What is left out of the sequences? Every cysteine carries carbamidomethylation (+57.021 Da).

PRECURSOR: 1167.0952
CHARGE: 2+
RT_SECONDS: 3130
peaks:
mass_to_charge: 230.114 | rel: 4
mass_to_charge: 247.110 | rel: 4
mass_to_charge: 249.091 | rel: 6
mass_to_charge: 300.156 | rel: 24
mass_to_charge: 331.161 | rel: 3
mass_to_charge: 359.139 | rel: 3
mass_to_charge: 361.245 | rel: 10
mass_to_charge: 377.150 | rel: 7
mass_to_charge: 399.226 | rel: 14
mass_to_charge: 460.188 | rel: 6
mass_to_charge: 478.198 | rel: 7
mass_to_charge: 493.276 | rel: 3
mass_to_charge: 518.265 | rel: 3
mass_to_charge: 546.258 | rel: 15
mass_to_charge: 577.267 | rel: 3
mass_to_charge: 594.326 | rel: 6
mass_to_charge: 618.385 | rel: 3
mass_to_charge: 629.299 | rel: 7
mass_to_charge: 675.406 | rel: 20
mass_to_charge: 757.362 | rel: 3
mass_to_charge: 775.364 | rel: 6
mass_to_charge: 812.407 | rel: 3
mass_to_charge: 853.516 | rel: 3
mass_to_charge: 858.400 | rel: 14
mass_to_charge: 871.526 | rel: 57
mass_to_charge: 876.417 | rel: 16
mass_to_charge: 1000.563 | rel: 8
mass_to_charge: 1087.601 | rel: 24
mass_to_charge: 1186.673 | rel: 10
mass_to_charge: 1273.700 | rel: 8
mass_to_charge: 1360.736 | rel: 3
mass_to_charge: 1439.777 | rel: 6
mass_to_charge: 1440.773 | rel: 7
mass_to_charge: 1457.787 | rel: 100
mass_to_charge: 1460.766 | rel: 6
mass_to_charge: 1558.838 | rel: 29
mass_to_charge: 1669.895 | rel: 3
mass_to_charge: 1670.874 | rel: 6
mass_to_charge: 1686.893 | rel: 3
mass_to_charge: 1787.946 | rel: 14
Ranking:
* ADIVM[+15.9949]TQTP[+15.9949]ASVSEPVGGTVTIK | 55%
Ions assigned: 230.114: internal-TQ, 247.110: internal-VM[+15.9949], 249.091: internal-M[+15.9949]T, 300.156: b3, 331.161: internal-TQT, 359.139: internal-M[+15.9949]TQ-H2O, 361.245: y3, 377.150: internal-M[+15.9949]TQ, 399.226: b4, 478.198: internal-M[+15.9949]TQT, 518.265: a5, 546.258: b5, 618.385: y6, 629.299: b6-H2O, 675.406: y7, 757.362: b7-H2O, 775.364: b7, 853.516: y9-H2O, 858.400: b8-H2O, 871.526: y9, 876.417: b8, 1000.563: y10, 1087.601: y11, 1186.673: y12, 1273.700: y13, 1439.777: y15-H2O, 1440.773: y15-NH3, 1457.787: y15, 1558.838: y16, 1686.893: y17, 1787.946: y18

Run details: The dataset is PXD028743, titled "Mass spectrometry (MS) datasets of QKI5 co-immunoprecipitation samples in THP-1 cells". The origin of the sample is Homo sapiens. Experimental condition: strain: THP-1; material: nuclear lysate; treatment: anti-QKI5 immunoprecipitation. The sample was digested using trypsin. Instrument: Q Exactive, HCD.